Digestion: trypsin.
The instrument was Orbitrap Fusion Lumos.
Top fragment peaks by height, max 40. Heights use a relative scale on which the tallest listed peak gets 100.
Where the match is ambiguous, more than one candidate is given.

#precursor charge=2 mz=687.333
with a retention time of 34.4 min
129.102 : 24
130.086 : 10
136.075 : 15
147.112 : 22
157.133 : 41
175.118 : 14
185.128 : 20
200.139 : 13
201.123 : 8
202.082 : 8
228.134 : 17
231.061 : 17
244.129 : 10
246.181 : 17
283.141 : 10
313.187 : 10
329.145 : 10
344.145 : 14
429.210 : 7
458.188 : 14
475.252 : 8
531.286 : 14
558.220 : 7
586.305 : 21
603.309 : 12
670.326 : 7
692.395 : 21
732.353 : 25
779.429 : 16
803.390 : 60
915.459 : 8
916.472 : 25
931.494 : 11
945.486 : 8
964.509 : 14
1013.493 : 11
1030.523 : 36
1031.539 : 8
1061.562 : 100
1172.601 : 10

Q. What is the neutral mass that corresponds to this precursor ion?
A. The value is 1372.651 Da, the product of (m/z − 1.00728) and 2.

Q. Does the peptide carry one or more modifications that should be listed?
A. Modifications to report: none.

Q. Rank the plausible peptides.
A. DDINLAEQNDVK
How sure: 99%

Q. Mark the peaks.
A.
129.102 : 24 [y1-H2O]
130.086 : 10 [y1-NH3]
136.075 : 15 [unknown]
147.112 : 22 [y1]
157.133 : 41 [unknown]
175.118 : 14 [unknown]
185.128 : 20 [unknown]
200.139 : 13 [unknown]
201.123 : 8 [unknown]
202.082 : 8 [unknown]
228.134 : 17 [unknown]
231.061 : 17 [b2]
244.129 : 10 [unknown]
246.181 : 17 [y2]
283.141 : 10 [unknown]
313.187 : 10 [unknown]
329.145 : 10 [int AEQ]
344.145 : 14 [b3]
429.210 : 7 [unknown]
458.188 : 14 [b4]
475.252 : 8 [y4]
531.286 : 14 [unknown]
558.220 : 7 [unknown]
586.305 : 21 [unknown]
603.309 : 12 [y5]
670.326 : 7 [unknown]
692.395 : 21 [unknown]
732.353 : 25 [y6]
779.429 : 16 [unknown]
803.390 : 60 [y7]
915.459 : 8 [unknown]
916.472 : 25 [y8]
931.494 : 11 [unknown]
945.486 : 8 [unknown]
964.509 : 14 [unknown]
1013.493 : 11 [y9-NH3]
1030.523 : 36 [y9]
1031.539 : 8 [unknown]
1061.562 : 100 [unknown]
1172.601 : 10 [unknown]

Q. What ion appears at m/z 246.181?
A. Ion: y2. m/z: 246.181. Corresponds to the last 2 residues (VK), charge 1+.

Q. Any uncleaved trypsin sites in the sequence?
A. The peptide contains none.

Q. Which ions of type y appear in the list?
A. y1, y2, y4, y5, y6, y7, y8 and y9.